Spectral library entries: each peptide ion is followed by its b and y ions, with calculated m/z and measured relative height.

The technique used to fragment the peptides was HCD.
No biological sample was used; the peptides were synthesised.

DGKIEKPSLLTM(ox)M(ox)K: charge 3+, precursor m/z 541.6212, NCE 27
• 661.857 → 9999 [y11++],
• 476.746 → 7059 [y8++],
• 541.316 → 5884 [b10++],
• 655.315 → 4119 [y5],
• 414.235 → 3529 [b4],
• 543.277 → 3529 [b5],
• 605.315 → 3529 [y10++],
• 540.793 → 2942 [y9++],
• 301.151 → 2353 [b3],
• 952.484 → 2353 [y8],
• 384.716 → 1765 [b7++],
• 484.774 → 1765 [b9++],
• 671.372 → 1765 [b6],
• 428.232 → 1176 [b8++],
• 768.399 → 1176 [y6],
• 855.457 → 1176 [b8],
• 328.161 → 588 [y5++],
• 441.184 → 588 [y3]

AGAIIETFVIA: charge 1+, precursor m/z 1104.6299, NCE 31
• 313.187 → 9999 [b4],
• 656.361 → 4199 [b7],
• 426.271 → 3899 [b5],
• 803.430 → 3798 [b8],
• 555.314 → 2700 [b6],
• 902.498 → 2300 [b9],
• 200.103 → 1899 [b3],
• 203.139 → 300 [y2]

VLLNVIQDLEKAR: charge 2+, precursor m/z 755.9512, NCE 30
• 972.547 → 9999 [y8],
• 213.160 → 6401 [b2],
• 649.875 → 5800 [y11++],
• 859.463 → 5698 [y7],
• 1185.659 → 4199 [y10],
• 440.287 → 3300 [b4],
• 1071.616 → 3200 [y9],
• 593.333 → 2500 [y10++],
• 1298.743 → 2400 [y11],
• 731.405 → 2199 [y6],
• 539.355 → 1999 [b5],
• 706.417 → 1899 [y12++],
• 616.378 → 1700 [y5],
• 374.251 → 1500 [y3],
• 326.244 → 1300 [b3],
• 175.119 → 1000 [y1],
• 503.294 → 900 [y4],
• 246.156 → 800 [y2],
• 486.777 → 800 [y8++],
• 536.311 → 700 [y9++],
• 652.439 → 300 [b6]

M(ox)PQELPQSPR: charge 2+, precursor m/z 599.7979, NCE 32
• 584.315 → 9999 [y5],
• 826.442 → 3798 [y7],
• 697.399 → 2900 [y6],
• 954.500 → 2199 [y8],
• 526.280 → 1600 [y9++],
• 292.661 → 1500 [y5++],
• 502.197 → 1100 [b4],
• 1051.553 → 1100 [y9],
• 359.204 → 900 [y3],
• 245.095 → 800 [b2],
• 272.172 → 700 [y2],
• 373.154 → 700 [b3],
• 615.281 → 600 [b5],
• 487.262 → 400 [y4],
• 175.119 → 300 [y1],
• 349.203 → 200 [y6++]

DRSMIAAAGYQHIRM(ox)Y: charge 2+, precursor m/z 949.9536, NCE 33
• 651.306 → 9999 [b12++],
• 272.135 → 6840 [b2],
• 785.899 → 6840 [b14++],
• 873.425 → 6054 [b9],
• 745.366 → 3420 [b7],
• 707.848 → 3156 [b13++],
• 603.292 → 2895 [b5],
• 816.403 → 2895 [b8],
• 674.329 → 2632 [b6],
• 359.167 → 2368 [b3],
• 490.208 → 1842 [b4],
• 859.417 → 1842 [b15++],
• 892.440 → 1578 [y15++],
• 182.081 → 1316 [y1],
• 437.216 → 1316 [b9++],
• 518.748 → 789 [b10++],
• 735.361 → 789 [y5]

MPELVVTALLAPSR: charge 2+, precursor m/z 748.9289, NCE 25
• 927.562 → 9999 [y9],
• 828.494 → 6811 [y8],
• 1026.631 → 5825 [y10],
• 430.241 → 5712 [y4],
• 570.296 → 5053 [b5],
• 359.204 → 4174 [y3],
• 656.409 → 4174 [y6],
• 471.227 → 3735 [b4],
• 683.409 → 3735 [y13++],
• 669.364 → 3076 [b6],
• 727.446 → 2746 [y7],
• 543.325 → 2636 [y5],
• 358.143 → 2087 [b3],
• 1067.617 → 1867 [b10],
• 1138.654 → 1758 [b11],
• 1139.715 → 1648 [y11],
• 954.533 → 1428 [b9],
• 841.449 → 1318 [b8],
• 1268.757 → 1318 [y12],
• 770.412 → 1099 [b7],
• 229.101 → 879 [b2],
• 175.119 → 330 [y1],
• 1365.810 → 330 [y13]

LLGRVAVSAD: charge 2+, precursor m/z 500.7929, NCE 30
• 709.472 → 9999 [b7],
• 774.410 → 8998 [y8],
• 796.504 → 7402 [b8],
• 205.082 → 6498 [y2],
• 134.045 → 5000 [y1],
• 610.404 → 3601 [b6],
• 292.114 → 3100 [y3],
• 867.541 → 2800 [b9],
• 887.495 → 2199 [y9],
• 227.175 → 1999 [b2],
• 398.756 → 1200 [b8++],
• 440.298 → 800 [b4],
• 305.705 → 700 [b6++],
• 355.240 → 500 [b7++],
• 391.182 → 500 [y4],
• 539.366 → 500 [b5],
• 434.274 → 200 [b9++],
• 462.219 → 100 [y5],
• 717.389 → 100 [y7]